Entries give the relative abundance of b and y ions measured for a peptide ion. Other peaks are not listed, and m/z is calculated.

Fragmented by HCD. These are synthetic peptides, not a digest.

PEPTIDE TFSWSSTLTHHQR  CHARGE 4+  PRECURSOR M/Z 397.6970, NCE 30
175.119 56 y1
220.622 7 y3^2
249.123 43 b2
289.151 62 y4^2
303.178 43 y2
336.155 8 b3
339.675 53 y5^2
396.217 40 y6^2
440.236 100 y3
446.741 48 y7^2
490.257 41 y8^2
533.773 29 y9^2
577.295 61 y4
678.343 75 y5
791.427 27 y6

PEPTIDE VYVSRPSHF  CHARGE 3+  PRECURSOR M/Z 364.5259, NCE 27
166.086 38 y1
263.139 17 b2
303.145 9 y2
365.685 16 y6^2
390.177 2 y3
415.219 98 y7^2
487.230 8 y4
496.751 100 y8^2
643.331 3 y5
730.363 70 y6
789.425 1 b7
829.432 16 y7

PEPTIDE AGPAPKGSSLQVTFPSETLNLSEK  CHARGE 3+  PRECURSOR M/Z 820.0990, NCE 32
129.066 2 b2
147.113 4 y1
226.119 20 b3
276.155 2 y2
297.156 18 b4
363.187 9 y3
394.208 1 b5
433.740 20 b10^2
476.271 6 y4
497.769 25 b11^2
522.303 2 b6
547.304 6 b12^2
559.290 34 y10^2
590.314 15 y5
597.828 10 b13^2
632.825 7 y11^2
666.357 4 b8
703.398 8 y6
753.389 18 b9
804.446 11 y7
866.473 34 b10
933.489 10 y8
994.532 34 b11
1020.521 18 y9
1048.555 2 b21^2
1081.571 2 y20^2
1093.600 5 b12
1117.573 100 y10
1194.648 6 b13
1264.642 16 y11
1341.716 5 b14
1365.690 11 y12
1464.758 2 y13

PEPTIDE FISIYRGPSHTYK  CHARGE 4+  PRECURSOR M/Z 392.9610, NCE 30
147.113 25 y1
261.160 6 b2
274.645 4 y4^2
310.176 23 y2
366.687 1 y6^2
370.189 1 y9^3
395.198 1 y7^2
407.884 7 y10^3
411.224 16 y3
419.235 1 b7^2
436.895 10 y11^3
548.283 4 y4
554.780 100 y9^2
611.322 22 y10^2
635.315 3 y5
654.838 50 y11^2
732.367 1 y6
789.389 4 y7

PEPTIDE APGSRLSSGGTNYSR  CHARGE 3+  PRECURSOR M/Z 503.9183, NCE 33
169.097 4 b2
175.119 3 y1
213.111 1 y3^2
226.119 1 b3
262.151 4 y2
270.132 1 y4^2
291.672 1 b6^2
320.656 1 y5^2
335.188 1 b7^2
349.167 1 y6^2
378.704 1 b8^2
421.194 1 y8^2
425.214 8 y3
435.725 1 b10^2
521.252 1 y10^2
539.257 12 y4
543.270 1 b12^2
582.336 1 b6
599.302 1 y11^2
624.802 1 b13^2
640.305 4 y5
642.818 8 y12^2
669.368 1 b7
671.329 100 y13^2
697.326 4 y6
719.855 33 y14^2
754.348 4 y7
756.400 1 b8
813.421 1 b9
841.380 3 y8
870.443 1 b10
928.412 2 y9
971.490 1 b11
1041.496 1 y10

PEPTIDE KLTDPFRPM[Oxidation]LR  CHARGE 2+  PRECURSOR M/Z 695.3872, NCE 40
175.119 100 y1
242.186 17 b2
288.203 17 y2
343.234 7 b3
458.261 39 b4
466.760 61 y7^2
532.291 7 y4
702.382 4 b6
835.461 3 y6
858.483 8 b7

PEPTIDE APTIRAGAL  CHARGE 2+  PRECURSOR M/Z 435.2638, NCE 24
132.102 7 y1
169.097 16 b2
203.139 2 y2
270.145 4 b3
300.695 1 y6^2
331.198 2 y4
334.198 2 b7^2
351.219 5 y7^2
369.716 6 b8^2
383.229 1 b4
399.745 100 y8^2
487.299 10 y5
539.330 2 b5
600.383 11 y6
610.367 1 b6
667.389 3 b7
701.430 52 y7
738.426 9 b8
798.483 9 y8

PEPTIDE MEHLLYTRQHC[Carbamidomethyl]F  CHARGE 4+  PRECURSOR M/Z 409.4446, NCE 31
166.086 38 y1
199.578 2 b3^2
261.090 3 b2
326.117 100 y2
398.149 52 b3
424.695 32 y6^2
458.896 29 y10^3
463.176 7 y3
490.564 2 b11^3
501.910 5 y11^3
506.227 99 y7^2
522.768 16 b8^2
562.769 59 y8^2
586.798 2 b9^2
619.311 45 y9^2
624.317 6 b5
687.840 2 y10^2
747.336 9 y5
848.383 26 y6
1011.447 22 y7
1124.531 7 y8